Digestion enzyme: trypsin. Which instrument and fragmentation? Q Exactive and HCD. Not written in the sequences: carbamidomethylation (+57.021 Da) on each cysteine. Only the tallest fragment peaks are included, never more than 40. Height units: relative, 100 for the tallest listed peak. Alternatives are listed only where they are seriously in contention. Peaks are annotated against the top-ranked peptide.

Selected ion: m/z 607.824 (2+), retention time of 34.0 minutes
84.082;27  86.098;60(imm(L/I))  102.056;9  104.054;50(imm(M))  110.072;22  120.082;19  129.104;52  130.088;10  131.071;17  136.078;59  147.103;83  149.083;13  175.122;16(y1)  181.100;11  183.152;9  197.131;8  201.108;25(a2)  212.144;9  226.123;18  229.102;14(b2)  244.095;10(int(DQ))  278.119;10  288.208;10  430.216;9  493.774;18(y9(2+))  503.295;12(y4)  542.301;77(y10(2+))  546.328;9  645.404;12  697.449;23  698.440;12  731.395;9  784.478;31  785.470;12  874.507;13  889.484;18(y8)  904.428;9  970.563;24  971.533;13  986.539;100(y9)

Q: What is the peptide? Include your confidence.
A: MPPSALDQLSR [very strong]